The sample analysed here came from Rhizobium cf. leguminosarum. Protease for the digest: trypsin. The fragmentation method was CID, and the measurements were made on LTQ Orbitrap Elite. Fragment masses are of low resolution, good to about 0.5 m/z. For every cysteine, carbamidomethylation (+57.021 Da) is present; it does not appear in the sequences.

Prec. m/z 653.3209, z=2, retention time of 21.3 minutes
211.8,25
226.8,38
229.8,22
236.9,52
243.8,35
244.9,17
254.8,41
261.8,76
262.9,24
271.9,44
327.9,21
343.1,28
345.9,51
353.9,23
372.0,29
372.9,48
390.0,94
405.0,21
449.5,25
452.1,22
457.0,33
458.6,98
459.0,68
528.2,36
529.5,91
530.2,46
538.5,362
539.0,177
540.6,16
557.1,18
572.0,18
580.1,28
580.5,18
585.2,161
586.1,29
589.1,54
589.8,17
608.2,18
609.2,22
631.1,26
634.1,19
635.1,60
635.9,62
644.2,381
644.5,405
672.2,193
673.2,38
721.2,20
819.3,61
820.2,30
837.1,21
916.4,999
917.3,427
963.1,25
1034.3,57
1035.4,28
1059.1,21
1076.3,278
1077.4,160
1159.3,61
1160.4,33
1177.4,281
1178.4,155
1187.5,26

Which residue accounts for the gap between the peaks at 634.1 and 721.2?
Subtraction gives 87.1, which matches the residue mass of serine (S) (87.0).

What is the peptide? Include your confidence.
1) KTCPFSGANAPR: firm

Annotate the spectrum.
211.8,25 [none]
226.8,38 [none]
229.8,22 [none]
236.9,52 [none]
243.8,35 [none]
244.9,17 [none]
254.8,41 [none]
261.8,76 [none]
262.9,24 [none]
271.9,44 [y_2]
327.9,21 [none]
343.1,28 [y_3]
345.9,51 [none]
353.9,23 [none]
372.0,29 [b_3-H2O]
372.9,48 [b_3-NH3]
390.0,94 [b_3]
405.0,21 [none]
449.5,25 [none]
452.1,22 [none]
457.0,33 [y_4]
458.6,98 [y_9++]
459.0,68 [none]
528.2,36 [y_5]
529.5,91 [y_10-H2O++]
530.2,46 [none]
538.5,362 [y_10++]
539.0,177 [none]
540.6,16 [none]
557.1,18 [none]
572.0,18 [none]
580.1,28 [none]
580.5,18 [none]
585.2,161 [y_6]
586.1,29 [y_6 isotope]
589.1,54 [y_11++]
589.8,17 [none]
608.2,18 [none]
609.2,22 [none]
631.1,26 [none]
634.1,19 [b_5]
635.1,60 [none]
635.9,62 [none]
644.2,381 [none]
644.5,405 [precursor-H2O++]
672.2,193 [y_7]
673.2,38 [y_7 isotope]
721.2,20 [b_6]
819.3,61 [y_8]
820.2,30 [y_8 isotope]
837.1,21 [none]
916.4,999 [y_9]
917.3,427 [y_9 isotope]
963.1,25 [none]
1034.3,57 [b_10]
1035.4,28 [b_10 isotope]
1059.1,21 [none]
1076.3,278 [y_10]
1077.4,160 [y_10 isotope]
1159.3,61 [y_11-H2O]
1160.4,33 [none]
1177.4,281 [y_11]
1178.4,155 [y_11 isotope]
1187.5,26 [none]

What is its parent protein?
Small ribosomal subunit protein bS18 (rpsR, B5ZWC8, Rhizobium leguminosarum), residues 18 to 29.

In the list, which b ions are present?
b3, b5, b6 and b10.